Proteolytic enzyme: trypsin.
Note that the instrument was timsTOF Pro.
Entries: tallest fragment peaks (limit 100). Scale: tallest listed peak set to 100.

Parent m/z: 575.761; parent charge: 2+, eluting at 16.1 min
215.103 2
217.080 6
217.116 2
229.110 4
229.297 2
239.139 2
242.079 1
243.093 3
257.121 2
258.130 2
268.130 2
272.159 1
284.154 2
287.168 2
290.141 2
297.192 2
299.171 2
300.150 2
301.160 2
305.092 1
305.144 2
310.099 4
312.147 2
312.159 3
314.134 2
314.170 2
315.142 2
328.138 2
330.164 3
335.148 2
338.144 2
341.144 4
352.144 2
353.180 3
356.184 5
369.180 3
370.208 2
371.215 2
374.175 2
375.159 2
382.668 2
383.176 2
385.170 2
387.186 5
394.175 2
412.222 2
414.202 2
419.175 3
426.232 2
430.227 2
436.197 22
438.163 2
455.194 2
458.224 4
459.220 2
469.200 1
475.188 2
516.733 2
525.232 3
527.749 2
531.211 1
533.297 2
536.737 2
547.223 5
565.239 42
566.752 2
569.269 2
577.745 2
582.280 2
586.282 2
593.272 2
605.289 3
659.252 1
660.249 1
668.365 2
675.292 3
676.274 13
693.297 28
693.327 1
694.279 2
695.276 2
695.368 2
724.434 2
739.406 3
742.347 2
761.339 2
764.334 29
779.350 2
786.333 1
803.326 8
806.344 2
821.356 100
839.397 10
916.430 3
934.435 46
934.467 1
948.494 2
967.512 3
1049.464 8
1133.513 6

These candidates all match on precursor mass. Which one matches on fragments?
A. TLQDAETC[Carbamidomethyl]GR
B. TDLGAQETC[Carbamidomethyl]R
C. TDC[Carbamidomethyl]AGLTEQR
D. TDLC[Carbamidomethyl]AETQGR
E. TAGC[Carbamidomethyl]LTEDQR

Final answer: B, TDLGAQETC[Carbamidomethyl]R. In terms of matched b and y ions, the counts are 4 for A, 15 for B, 4 for C, 6 for D and 2 for E.

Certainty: 0.99
Explained peaks: 335.148 -> y2+ +C[Carbamidomethyl]R, 436.197 -> y3+ +T, 565.239 -> y4+ +E, 693.297 -> y5+ +Q, 764.334 -> y6+ +A, 382.668 -> y6++, 821.356 -> y7+ +G, 934.435 -> y8+ +L, 1049.464 -> y9+ +D, 525.232 -> y9++, 217.080 -> b2+ +TD, 330.164 -> b3+ +L, 387.186 -> b4+ +G, 458.224 -> b5+ +A, 586.282 -> b6+ +Q, 419.175 -> y3-NH3+, 547.223 -> y4-H2O+, 675.292 -> y5-H2O+, 676.274 -> y5-NH3+, 338.144 -> y5-H2O++, 916.430 -> y8-H2O+, 312.159 -> b3-H2O+, 369.180 -> b4-H2O+, 430.227 -> a5+, 566.752 -> precursor-H2O++, 257.121 -> internal GAQ, 370.208 -> internal LGAQ